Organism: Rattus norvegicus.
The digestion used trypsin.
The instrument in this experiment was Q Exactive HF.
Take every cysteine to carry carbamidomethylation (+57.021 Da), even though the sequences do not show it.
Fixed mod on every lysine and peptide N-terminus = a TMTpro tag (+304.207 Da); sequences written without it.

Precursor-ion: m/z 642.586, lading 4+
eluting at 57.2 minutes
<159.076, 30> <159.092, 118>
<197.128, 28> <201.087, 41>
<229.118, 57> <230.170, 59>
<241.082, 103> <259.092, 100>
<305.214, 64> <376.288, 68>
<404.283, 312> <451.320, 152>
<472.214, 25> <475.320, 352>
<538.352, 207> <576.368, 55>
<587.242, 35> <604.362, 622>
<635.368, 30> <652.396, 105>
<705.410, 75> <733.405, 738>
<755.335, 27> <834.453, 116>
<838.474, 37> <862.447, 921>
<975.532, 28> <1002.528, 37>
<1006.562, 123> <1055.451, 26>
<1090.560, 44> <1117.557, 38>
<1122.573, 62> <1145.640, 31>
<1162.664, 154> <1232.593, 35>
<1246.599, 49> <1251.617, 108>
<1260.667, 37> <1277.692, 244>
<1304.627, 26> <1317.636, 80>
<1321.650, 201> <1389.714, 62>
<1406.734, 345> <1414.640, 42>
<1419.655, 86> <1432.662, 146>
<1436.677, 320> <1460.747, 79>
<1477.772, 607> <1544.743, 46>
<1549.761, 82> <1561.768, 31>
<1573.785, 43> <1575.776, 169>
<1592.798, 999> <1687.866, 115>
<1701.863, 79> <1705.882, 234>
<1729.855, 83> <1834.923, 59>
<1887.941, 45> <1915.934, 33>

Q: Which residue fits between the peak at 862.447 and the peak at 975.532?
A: The residue matching the gap of 113.085 is leucine or isoleucine (L/I), residue mass 113.084.

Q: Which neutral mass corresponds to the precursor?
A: Result 2566.315 Da; calc: (m/z − 1.00728) × 4.

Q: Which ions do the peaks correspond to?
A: y1 at 451.32 | y2 at 538.35 | y3 at 652.40 | y4 at 838.47 | y6 at 1006.56 | y7 at 1162.66 | y8 at 1277.69 | y9 at 1406.73 | y10 at 1477.77 | y11 at 1592.80 | y12 at 1705.88 | y13 at 1834.92 | b1 at 404.28 | b2 at 475.32 | b3 at 604.36 | b4 at 733.41 | b5 at 862.45 | b6 at 975.53 | b7 at 1090.56 | b11 at 1561.77 | b13 at 1729.86 | b14 at 1915.93 | y3-NH3 at 635.37 | y7-NH3 at 1145.64 | y8-NH3 at 1260.67 | y9-NH3 at 1389.71 | y10-NH3 at 1460.75 | y11-NH3 at 1575.78 | y12-H2O at 1687.87 | b11-NH3 at 1544.74 | a1 at 376.29 | a3 at 576.37 | a4 at 705.41 | a5 at 834.45 | a13 at 1701.86 | a14 at 1887.94 | int(AE) at 201.09 | int(LD) at 229.12 | int(EE-H2O) at 241.08 | int(EE) at 259.09 | int(AEDR) at 472.21 | immonium W at 159.09 | intact tag at 305.21

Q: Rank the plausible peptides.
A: VAEEELDAEDRPAWNSK
Probability correct: 99%

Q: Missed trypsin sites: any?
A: The peptide contains none.